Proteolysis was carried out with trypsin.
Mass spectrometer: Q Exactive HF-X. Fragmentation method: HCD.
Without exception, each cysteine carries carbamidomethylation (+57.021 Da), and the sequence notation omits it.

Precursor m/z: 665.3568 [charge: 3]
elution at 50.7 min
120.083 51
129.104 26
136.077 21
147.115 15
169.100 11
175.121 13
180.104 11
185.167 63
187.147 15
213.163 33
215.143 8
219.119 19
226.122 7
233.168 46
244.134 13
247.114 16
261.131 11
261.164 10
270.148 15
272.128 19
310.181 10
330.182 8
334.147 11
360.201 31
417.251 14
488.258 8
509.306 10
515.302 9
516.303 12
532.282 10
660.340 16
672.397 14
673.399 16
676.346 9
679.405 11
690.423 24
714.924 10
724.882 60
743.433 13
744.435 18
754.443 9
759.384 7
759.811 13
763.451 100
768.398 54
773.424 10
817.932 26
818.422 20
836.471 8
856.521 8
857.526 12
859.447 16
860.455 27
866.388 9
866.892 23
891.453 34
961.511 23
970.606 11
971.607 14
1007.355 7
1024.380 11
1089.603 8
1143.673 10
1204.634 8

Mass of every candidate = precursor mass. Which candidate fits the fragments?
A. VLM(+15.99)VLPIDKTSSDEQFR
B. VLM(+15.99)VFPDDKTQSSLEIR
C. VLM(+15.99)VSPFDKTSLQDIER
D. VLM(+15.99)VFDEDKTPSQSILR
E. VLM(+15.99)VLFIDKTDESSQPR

Answer: C

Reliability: confident, 99%
Ions assigned:
m/z 120.083: F immonium
m/z 175.121: y1
m/z 185.167: a2
m/z 213.163: b2
m/z 219.119: M(+15.99)V-CO internal
m/z 244.134: DK internal
m/z 247.114: M(+15.99)V internal
m/z 261.131: LM(+15.99) internal
m/z 334.147: M(+15.99)VS internal
m/z 360.201: b3
m/z 417.251: y3
m/z 488.258: PFDK internal
m/z 532.282: y4
m/z 660.340: y5
m/z 724.882: y12^2+
m/z 768.398: y13^2+
m/z 773.424: y6
m/z 817.932: y14^2+
m/z 859.447: y15-CH4SO^2+
m/z 860.455: y7
m/z 891.453: y15^2+
m/z 961.511: y8
m/z 1089.603: y9
m/z 1204.634: y10